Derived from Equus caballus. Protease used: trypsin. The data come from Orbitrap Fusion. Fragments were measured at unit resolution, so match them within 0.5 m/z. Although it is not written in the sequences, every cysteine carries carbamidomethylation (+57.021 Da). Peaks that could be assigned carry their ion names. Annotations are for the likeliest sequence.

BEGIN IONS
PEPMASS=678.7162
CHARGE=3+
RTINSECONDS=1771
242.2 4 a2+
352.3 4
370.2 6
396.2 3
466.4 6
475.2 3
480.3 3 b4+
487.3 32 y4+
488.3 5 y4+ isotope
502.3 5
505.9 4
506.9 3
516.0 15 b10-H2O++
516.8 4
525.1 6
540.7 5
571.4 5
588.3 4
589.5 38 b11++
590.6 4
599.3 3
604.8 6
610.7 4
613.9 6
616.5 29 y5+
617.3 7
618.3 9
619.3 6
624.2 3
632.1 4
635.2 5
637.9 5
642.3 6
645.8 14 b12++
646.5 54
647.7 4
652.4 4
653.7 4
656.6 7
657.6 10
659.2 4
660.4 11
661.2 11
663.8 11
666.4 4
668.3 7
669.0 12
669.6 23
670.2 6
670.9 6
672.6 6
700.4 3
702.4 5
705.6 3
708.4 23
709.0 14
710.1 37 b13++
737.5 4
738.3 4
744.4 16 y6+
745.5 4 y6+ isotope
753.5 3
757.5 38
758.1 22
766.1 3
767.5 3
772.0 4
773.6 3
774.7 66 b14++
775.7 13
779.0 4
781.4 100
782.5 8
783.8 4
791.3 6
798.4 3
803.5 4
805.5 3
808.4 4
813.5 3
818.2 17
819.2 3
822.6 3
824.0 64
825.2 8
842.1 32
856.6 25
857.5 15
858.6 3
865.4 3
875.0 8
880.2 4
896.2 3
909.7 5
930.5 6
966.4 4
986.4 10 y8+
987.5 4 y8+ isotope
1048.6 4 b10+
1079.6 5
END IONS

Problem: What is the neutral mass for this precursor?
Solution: It is 2033.127 Da, since (m/z − 1.00728) × 3 gives that value.

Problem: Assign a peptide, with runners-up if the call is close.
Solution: LRPIPITASVEIQEPNTR [very strong]

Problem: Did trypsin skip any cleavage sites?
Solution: There are none.

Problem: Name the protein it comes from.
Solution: Integrin alpha-6 (ITGA6, A0A9L0SUH9), residues 616 to 633.